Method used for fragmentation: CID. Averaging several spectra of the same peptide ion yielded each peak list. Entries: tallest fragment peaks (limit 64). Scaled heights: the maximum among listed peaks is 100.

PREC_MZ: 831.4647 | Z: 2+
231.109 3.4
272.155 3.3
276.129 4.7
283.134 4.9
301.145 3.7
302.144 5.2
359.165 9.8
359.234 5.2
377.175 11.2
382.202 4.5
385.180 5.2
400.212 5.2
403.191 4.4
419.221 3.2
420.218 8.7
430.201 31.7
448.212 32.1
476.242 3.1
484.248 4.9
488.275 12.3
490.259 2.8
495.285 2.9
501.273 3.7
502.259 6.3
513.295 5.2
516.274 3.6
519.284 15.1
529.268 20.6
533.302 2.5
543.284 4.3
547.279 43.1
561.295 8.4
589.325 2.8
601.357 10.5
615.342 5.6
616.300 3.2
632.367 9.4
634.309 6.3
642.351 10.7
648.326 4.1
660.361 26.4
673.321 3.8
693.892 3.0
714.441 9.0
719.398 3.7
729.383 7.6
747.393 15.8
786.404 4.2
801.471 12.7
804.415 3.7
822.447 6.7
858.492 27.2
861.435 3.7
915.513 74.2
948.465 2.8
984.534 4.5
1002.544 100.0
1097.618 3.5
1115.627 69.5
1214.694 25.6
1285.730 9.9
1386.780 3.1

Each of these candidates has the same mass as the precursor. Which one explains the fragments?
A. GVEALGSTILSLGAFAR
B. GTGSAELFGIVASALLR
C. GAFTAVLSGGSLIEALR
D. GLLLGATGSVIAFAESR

C = GAFTAVLSGGSLIEALR. b and y ions that find a matching peak: 0 for A, 1 for B, 22 for C and 1 for D.

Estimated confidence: 0.99
Identified fragments:
359.234	y3
488.275	y4
601.357	y5
714.441	y6
801.471	y7
858.492	y8
915.513	y9
1002.544	y10
1115.627	y11
1214.694	y12
1285.730	y13
1386.780	y14
693.892	y14(2+)
276.129	b3
377.175	b4
448.212	b5
547.279	b6
660.361	b7
747.393	b8
804.415	b9
861.435	b10
948.465	b11
984.534	y10-H2O
1097.618	y11-H2O
359.165	b4-H2O
430.201	b5-H2O
529.268	b6-H2O
642.351	b7-H2O
729.383	b8-H2O
786.404	b9-H2O
420.218	a5
519.284	a6
632.367	a7
719.398	a8
822.447	parent-H2O(2+)
272.155	TAV internal
419.221	FTAV internal